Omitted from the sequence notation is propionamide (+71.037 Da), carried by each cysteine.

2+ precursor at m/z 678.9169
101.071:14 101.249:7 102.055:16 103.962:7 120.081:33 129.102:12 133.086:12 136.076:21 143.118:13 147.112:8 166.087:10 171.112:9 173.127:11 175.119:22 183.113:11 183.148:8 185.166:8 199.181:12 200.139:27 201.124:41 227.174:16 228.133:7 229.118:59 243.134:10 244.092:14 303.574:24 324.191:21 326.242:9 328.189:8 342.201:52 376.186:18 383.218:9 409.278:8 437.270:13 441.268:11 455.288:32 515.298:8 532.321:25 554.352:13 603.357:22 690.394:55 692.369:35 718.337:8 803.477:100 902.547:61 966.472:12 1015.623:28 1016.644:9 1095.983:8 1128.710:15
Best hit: EVLLVLSAPFLR (confidence 99%)
Modified residues: none | Elemental formula: C65H109N15O16 | Monoisotopic mass: 1355.8177 Da | Precursor error: +1.2 ppm | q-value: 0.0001 | Organism: Bos taurus | Stretches of unproven order: E1-V2, P9-L11
Interpreted peaks:
102.055	a1
120.081	imm(F)
175.119	y1
199.181	int LL-CO
201.124	a2
227.174	int LL
229.118	b2
324.191	b3-H2O
326.242	int VLL
342.201	b3
437.270	b4-H2O
455.288	b4
515.298	y4-NH3
532.321	y4
554.352	b5
603.357	y5
690.394	y6
803.477	y7
902.547	y8
1015.623	y9
1128.710	y10

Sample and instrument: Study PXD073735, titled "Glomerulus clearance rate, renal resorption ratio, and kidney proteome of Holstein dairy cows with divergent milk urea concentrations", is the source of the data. In terms of species, the sample is from Bos taurus. Conditions of this sample: strain: German Holstein; material: kidney cortex and medulla; medium: total mixed ration, 15% crude protein. Proteolysis was carried out with trypsin. What were the spectra measured on? Q Exactive HF.